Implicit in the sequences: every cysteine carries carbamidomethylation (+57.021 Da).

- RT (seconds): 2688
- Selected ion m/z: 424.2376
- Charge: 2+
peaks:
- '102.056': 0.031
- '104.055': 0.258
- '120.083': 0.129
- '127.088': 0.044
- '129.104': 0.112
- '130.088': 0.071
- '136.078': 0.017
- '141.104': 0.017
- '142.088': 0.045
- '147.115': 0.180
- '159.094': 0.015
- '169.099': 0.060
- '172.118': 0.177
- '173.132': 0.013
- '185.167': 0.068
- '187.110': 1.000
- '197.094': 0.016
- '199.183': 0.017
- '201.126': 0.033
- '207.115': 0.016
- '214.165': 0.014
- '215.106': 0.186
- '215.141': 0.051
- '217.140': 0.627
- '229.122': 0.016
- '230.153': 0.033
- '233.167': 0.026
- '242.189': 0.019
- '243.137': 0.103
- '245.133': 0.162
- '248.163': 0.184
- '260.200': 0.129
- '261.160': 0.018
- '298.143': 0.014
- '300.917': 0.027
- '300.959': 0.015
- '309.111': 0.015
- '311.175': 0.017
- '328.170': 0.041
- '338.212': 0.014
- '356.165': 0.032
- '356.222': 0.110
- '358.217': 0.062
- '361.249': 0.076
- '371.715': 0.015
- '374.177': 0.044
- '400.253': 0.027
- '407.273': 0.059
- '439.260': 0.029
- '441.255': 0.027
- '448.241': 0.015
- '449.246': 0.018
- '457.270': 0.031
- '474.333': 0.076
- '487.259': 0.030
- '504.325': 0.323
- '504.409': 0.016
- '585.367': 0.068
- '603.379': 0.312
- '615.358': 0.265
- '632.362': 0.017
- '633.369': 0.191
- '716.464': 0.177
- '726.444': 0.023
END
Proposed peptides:
1. DVEPFLK 0.99
Modified residues: none; Error: +14.1 ppm; Bond coverage: 5 of 6; Residues the ladder does not order: D1-V2
Peak annotations:
187.110 → a(2)
504.325 → y(4)
615.358 → y(5)-H2O
633.369 → y(5)
215.106 → b(2)
147.115 → y(1)
120.083 → F immonium
260.200 → y(2)
129.104 → y(1)-H2O
130.088 → y(1)-NH3
358.217 → internal PFL
407.273 → y(3)
201.126 → internal VE-CO
102.056 → E immonium
487.259 → internal EPFL
242.189 → y(2)-H2O
229.122 → internal VE
197.094 → b(2)-H2O
Apparently also in the isolation window: MIELITK, charge 2, m/z 424.26; its peaks: b(2) 245.133, y(2) 248.163, y(3) 361.249, b(3) 374.177, y(4) 474.333, y(5) 603.379, y(6) 716.464

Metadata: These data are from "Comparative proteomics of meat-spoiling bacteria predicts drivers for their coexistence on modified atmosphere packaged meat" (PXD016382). Recorded for this sample: material: bacterial cells; medium: meat simulation medium; time: exponential growth phase. The proteins underwent trypsin digestion. How were the spectra acquired? On Q Exactive HF-X, using HCD.